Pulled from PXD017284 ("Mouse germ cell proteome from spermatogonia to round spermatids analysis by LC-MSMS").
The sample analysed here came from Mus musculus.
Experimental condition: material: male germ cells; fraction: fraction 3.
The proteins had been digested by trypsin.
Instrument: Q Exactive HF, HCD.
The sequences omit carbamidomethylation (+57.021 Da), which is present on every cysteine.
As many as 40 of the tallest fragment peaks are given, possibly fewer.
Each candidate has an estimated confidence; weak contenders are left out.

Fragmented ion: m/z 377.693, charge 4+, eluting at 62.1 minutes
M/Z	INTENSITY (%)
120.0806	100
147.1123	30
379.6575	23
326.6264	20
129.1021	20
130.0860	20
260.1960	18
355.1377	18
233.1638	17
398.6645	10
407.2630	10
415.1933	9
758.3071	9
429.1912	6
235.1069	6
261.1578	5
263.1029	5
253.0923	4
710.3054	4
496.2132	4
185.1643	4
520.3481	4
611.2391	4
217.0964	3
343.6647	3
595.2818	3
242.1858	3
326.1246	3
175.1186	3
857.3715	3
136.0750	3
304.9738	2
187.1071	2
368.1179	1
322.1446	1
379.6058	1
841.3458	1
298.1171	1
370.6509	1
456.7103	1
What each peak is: [(147.1123, "y1"), (260.1960, "y2"), (407.2630, "y3"), (520.3481, "y4"), (263.1029, "b2"), (322.1446, "b5++"), (758.3071, "b6"), (379.6575, "b6++"), (857.3715, "b7"), (429.1912, "b7++"), (129.1021, "y1-H2O"), (130.0860, "y1-NH3"), (242.1858, "y2-H2O"), (370.6509, "b6-H2O++"), (235.1069, "a2"), (233.1638, "internal LF-CO"), (253.0923, "internal DH"), (261.1578, "internal LF"), (368.1179, "internal DHD"), (496.2132, "internal DKDH"), (120.0806, "imm F")]
Sequences that fit:
#1 FDKDHDVMLFLK (firm)
Bond coverage: 8 of 11 | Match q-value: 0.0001 | Measured neutral mass: 1506.743 Da | Stretches of unproven order: F1-D2, K3-H5